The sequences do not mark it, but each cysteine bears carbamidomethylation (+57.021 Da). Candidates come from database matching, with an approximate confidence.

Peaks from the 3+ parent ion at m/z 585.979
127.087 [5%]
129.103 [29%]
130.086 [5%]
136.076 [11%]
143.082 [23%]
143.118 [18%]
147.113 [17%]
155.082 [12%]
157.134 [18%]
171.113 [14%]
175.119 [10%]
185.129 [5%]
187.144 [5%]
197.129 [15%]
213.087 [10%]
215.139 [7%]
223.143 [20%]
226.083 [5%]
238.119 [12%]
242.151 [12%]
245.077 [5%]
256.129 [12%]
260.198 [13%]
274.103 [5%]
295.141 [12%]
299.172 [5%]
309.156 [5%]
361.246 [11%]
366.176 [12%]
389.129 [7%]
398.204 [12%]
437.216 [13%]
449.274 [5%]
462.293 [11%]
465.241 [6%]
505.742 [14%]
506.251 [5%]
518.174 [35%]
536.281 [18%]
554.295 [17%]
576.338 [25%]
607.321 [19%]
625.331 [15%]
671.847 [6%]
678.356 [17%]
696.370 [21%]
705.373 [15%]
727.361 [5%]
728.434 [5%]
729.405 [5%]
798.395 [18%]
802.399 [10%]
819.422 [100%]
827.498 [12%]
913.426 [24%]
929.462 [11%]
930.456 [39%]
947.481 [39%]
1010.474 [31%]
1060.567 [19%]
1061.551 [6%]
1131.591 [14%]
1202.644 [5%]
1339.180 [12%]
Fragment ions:
- y1 +K, 147.113
- y2 +L, 260.198
- y3 +T, 361.246
- y4 +T, 462.293
- y5 +N, 576.338
- y6 +E, 705.373
- y7 +N, 819.422
- y8 +Q, 947.481
- y9 +L, 1060.567
- y11 +AA, 1202.644
- b2 +AA, 143.082
- b3 +V, 242.151
- b4 +G, 299.172
- b7 +PGT, 554.295
- b8 +A, 625.331
- b9 +A, 696.370
- y1-18, 129.103
- y1-17, 130.086
- y7-17, 802.399
- y8-18, 929.462
- y8-17, 930.456
- y8-18^2+, 465.241
- y13-18^2+, 671.847
- b7-18, 536.281
- b8-18, 607.321
- b9-18, 678.356
- internal GP-28, 127.087
- internal AV-28, 143.118
- internal GP, 155.082
- internal AL-28, 157.134
- internal AV, 171.113
- internal AL, 185.129
- internal TL-28, 187.144
- internal TL-18, 197.129
- internal TL, 215.139
- internal PGT-18, 238.119
- internal PGT, 256.129
- internal PGTAA, 398.204
ID: AAVGPGTAALQNENTTLK
Est. probability: 99%
Lower-ranked matches: -
Modified residues: none; Calculated mass: 1754.9163 Da; Matched intensity: 68%; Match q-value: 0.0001; Protein's organism: Verticillium dahliae; Precursor neutral mass: 1754.915 Da; Order taken from the database: P5-T7

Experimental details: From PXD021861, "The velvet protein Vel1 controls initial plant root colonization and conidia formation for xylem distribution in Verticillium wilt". The sample was taken from Verticillium dahliae JR2. The sample: strain: JR2; material: mycelium; medium: potato dextrose medium; time: 72 h growth; extract: GFP-Trap affinity pull-down. The digest was prepared with trypsin. Data acquired on Q Exactive HF. Fragments with a clear isotope pattern were recalculated as singly charged ions.